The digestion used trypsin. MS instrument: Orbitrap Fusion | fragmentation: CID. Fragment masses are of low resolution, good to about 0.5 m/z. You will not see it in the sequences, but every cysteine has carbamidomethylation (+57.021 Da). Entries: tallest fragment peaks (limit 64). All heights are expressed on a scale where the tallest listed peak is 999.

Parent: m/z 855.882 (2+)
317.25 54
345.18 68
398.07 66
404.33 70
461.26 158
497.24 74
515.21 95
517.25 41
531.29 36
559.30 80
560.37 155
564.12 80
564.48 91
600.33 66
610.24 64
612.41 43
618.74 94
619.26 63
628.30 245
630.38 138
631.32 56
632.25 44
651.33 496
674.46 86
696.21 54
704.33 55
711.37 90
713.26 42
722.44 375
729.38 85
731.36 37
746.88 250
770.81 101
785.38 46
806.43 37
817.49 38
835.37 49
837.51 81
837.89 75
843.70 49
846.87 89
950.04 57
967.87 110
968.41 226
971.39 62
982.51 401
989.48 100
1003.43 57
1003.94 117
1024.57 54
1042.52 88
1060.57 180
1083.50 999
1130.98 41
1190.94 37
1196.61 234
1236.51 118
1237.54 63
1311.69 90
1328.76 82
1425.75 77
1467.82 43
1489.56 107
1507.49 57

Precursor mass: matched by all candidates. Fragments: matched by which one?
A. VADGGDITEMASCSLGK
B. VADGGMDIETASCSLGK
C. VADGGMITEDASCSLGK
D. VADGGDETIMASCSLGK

VADGGDITEMASCSLGK, listed as A.

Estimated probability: 99%
Identified fragments: 317.25 (y3); 404.33 (y4); 564.48 (y5); 651.33 (y6); 722.44 (y7); 982.51 (y9); 1083.50 (y10); 1196.61 (y11); 1311.69 (y12); 1425.75 (y14); 770.81 (y15^2); 806.43 (y16^2); 515.21 (b6); 628.30 (b7); 729.38 (b8); 989.48 (b10); 1060.57 (b11); 835.37 (y8-18); 497.24 (b6-18); 610.24 (b7-18); 711.37 (b8-18); 971.39 (b10-18); 1042.52 (b11-18); 600.33 (a7); 846.87 (parent-18^2)